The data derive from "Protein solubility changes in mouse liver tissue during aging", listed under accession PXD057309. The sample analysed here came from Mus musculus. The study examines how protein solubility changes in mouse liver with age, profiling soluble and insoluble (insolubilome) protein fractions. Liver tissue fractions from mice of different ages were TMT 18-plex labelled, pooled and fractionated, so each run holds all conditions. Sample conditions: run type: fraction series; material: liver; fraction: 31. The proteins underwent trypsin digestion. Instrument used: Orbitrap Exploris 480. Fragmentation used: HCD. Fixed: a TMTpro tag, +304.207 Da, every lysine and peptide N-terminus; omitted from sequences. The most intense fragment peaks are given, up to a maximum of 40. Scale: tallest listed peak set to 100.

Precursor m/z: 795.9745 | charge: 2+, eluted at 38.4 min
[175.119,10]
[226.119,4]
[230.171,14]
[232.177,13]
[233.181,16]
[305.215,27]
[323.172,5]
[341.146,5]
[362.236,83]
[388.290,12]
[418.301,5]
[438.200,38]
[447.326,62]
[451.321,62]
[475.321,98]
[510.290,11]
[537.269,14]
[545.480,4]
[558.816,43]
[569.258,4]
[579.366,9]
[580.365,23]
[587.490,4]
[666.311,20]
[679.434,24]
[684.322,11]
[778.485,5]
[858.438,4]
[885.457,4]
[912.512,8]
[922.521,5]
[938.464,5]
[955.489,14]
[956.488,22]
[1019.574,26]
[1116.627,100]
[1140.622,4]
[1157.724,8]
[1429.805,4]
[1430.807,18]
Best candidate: GIPPQDVEK
How sure: high, 99%
Calculated mass: 1589.9274 Da | Precursor error: +4.4 ppm | Matched intensity: 79% | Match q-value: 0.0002 | Measured neutral mass: 1589.934 Da | Order taken from the database: Q5-D6
Annotated peaks: 1116.627 -> y7; 475.321 -> b2; 362.236 -> b1; 451.321 -> y1; 447.326 -> a2; 558.816 -> y7^2; 438.200 -> internal PPQD; 305.215 -> intact tag; 1019.574 -> y6; 679.434 -> y3; 580.365 -> y2; 666.311 -> internal PPQDVE; 537.269 -> internal PPQDV; 510.290 -> y6^2; 912.512 -> b6; 922.521 -> y5; 341.146 -> internal PQD; 323.172 -> internal PPQ; 226.119 -> internal PQ; 569.258 -> internal PQDVE; 1140.622 -> b8